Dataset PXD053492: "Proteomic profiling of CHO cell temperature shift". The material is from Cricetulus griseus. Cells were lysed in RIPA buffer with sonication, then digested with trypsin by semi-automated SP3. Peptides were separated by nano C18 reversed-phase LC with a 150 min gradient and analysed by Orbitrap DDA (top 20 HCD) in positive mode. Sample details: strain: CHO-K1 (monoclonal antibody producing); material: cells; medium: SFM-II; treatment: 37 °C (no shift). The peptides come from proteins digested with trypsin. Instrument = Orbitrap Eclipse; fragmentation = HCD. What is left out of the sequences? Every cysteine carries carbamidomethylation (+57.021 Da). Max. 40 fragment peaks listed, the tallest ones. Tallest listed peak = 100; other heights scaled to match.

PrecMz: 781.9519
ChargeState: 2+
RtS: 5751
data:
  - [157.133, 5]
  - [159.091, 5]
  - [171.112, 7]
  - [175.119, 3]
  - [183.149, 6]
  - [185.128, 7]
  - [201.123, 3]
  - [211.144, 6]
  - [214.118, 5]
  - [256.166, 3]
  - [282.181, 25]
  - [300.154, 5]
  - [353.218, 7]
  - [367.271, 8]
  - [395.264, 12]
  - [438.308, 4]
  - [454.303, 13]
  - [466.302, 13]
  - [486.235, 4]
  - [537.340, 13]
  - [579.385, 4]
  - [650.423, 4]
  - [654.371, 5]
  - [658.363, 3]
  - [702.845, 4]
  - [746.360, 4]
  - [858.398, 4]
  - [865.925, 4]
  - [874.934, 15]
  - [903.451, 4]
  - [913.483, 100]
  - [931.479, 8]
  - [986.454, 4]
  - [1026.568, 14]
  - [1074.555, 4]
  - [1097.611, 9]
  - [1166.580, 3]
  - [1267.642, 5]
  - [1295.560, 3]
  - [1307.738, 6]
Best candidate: [Gln->pyro-Glu]-QKIALLPNNAAELGK
Confidence: 55%
Measured neutral mass: 1561.889 Da
What each peak is: 300.154 [internal ELG], 353.218 [b3], 395.264 [internal ALLP], 537.340 [b5], 650.423 [b6], 913.483 [y9], 1026.568 [y10]